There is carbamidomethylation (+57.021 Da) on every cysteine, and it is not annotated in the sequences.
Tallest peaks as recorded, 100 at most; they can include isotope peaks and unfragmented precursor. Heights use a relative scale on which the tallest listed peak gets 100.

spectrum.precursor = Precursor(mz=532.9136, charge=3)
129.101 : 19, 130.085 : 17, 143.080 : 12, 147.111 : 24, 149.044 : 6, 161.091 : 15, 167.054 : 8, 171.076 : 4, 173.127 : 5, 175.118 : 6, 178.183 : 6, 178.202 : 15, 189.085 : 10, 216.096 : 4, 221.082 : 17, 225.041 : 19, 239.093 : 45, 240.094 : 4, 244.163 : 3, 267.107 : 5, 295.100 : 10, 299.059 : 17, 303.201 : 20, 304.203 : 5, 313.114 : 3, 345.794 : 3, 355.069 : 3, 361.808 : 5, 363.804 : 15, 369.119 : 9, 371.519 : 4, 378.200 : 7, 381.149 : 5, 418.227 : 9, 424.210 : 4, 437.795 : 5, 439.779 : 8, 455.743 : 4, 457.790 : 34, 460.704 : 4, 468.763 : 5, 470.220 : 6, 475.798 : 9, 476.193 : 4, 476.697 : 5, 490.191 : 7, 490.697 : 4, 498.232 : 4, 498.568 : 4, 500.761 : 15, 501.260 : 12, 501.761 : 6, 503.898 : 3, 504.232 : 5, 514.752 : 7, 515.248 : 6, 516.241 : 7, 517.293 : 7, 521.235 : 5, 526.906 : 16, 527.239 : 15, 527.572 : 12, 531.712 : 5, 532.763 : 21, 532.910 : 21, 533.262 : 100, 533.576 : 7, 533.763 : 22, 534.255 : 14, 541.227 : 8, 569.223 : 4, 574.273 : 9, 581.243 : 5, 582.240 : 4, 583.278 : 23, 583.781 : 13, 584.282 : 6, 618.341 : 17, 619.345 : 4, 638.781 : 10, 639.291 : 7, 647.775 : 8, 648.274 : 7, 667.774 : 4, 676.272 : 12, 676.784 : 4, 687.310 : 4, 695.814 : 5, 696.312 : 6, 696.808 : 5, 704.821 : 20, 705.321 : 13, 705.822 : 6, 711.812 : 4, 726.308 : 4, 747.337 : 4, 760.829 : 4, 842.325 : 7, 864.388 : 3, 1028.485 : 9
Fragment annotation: y1 147.111, y3 303.201, y4 418.227, y5 517.293, y6 618.341, y7^2 378.200, y10 1028.485, y10^2 514.752, y11^2 583.278, y13^2 704.821, y14^3 503.898, b2 189.085, b5 569.223, b8 842.325, b9^2 490.191, b13^2 676.272, y1-18 129.101, y1-17 130.085, y11-18^2 574.273, y12-17^2 639.291, y13-18^2 695.814, y13-17^2 696.312, b2-18 171.076, b11-18^2 581.243, a2 161.091, prec-18^3 526.906, prec^3 532.910, int(NEH) 381.149, y3 13C 304.203, b9^2 13C 490.697, y14^3 13C 504.232, prec-18^3 13C 527.239, prec-18^3 13C2 527.572, y11^2 13C 583.781, y11^2 13C2 584.282, y6 13C 619.345, y13-17^2 13C 696.808, y13^2 13C 705.321, y13^2 13C2 705.822
Ranking:
  STNEHGSEHTVDGVK - confident
Modifications: none
Chemical formula: C64H101N21O27
Theoretical neutral mass: 1595.7176 Da
Mass error: +0.9 ppm
Explained intensity: 40%
Bonds covered: 11 of 14
Protein match: Carbonic anhydrase 1 (CA1, P00915)

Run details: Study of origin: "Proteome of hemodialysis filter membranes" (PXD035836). Biological source: Homo sapiens. Conditions of this sample: material: hemodialysis membrane eluate; clinical group: end stage renal disease; treatment: hemodialysis; extract: chaotropic buffer elution; method: Orbitrap Fusion Lumos. The digestion used trypsin. The spectra were recorded with HCD fragmentation.